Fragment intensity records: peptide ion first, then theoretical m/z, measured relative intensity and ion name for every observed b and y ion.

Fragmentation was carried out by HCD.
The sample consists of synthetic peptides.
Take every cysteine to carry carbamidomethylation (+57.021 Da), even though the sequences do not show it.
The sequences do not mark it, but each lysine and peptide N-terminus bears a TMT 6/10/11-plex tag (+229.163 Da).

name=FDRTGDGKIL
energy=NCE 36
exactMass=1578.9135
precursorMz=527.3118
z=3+
            ProductMz    relative abundance                   ion
=================================================================
             245.1860                    50                    y2
             324.6870                   130                  b3++
             375.2108                    20                  b4++
             377.2386                    70                    b1
             403.7216                    30                  b5++
             461.2350                   999                  b6++
             489.7458                    20                  b7++
             492.2656                   240                    b2
             544.8349                   200                  y8++
             602.3484                    20                  y9++
             602.4438                    40                    y3
             648.3667                    40                    b3
             659.4653                   549                    y4
             668.3747                    20                  b8++
             774.4922                    40                    y5
             831.5137                    50                    y6
             921.4628                    30                    b6
             932.5614                    50                    y7
             978.4843                    30                    b7

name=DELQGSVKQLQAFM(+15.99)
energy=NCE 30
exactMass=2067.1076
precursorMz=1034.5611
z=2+
            ProductMz    relative abundance                   ion
=================================================================
             166.0532                   200                    y1
             313.1216                   300                    y2
             345.1971                   599                    b1
             474.2397                   599                    b2
             587.3238                   400                    b3
             658.3847                   300                  b8++
             715.3824                   500                    b4
             722.4140                   500                  b9++
             772.4039                   200                    b5
             778.9561                   500                 b10++
             842.9854                   999                 b11++
             859.4359                   200                    b6
             878.5039                   799                 b12++
             952.0381                   400                 b13++
             958.5043                   200                    b7

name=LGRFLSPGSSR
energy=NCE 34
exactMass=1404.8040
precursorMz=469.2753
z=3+
            ProductMz    relative abundance                   ion
=================================================================
             175.1190                   729                    y1
             252.1323                   440                  y5++
             262.1510                    30                    y2
             278.6920                   500                  b3++
             295.6483                   100                  y6++
             343.2543                   100                    b1
             349.1830                    50                    y3
             352.2263                    90                  b4++
             400.2757                    50                    b2
             406.2045                   210                    y4
             408.7683                    90                  b5++
             452.2843                   380                  b6++
             503.2572                   999                    y5
             529.3214                   370                  b8++
             532.2858                    90                 y10++
             572.8375                   390                  b9++
             590.2892                   500                    y6
             616.3535                   450                 b10++
             703.3734                   150                    y7
             850.4418                   120                    y8

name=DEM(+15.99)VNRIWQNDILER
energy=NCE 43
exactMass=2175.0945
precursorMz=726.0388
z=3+
            ProductMz    relative abundance                   ion
=================================================================
             175.1190                   999                    y1
             304.1616                   100                    y2
             345.1971                   360                    b1
             417.2456                   130                    y3
             474.2397                   310                    b2
             495.7474                    30                  b6++
             530.3297                   579                    y4
             552.2895                    10                  b7++
             621.2751                    60                    b3
             645.3566                    70                    y5
             671.8649                    20                 y10++
             728.8864                    10                 y11++
             759.3995                   120                    y6
             778.4206                    40                 y12++
             823.8934                    40                 b11++
             887.4581                    90                    y7
            1073.5375                   160                    y8
            1186.6215                    70                    y9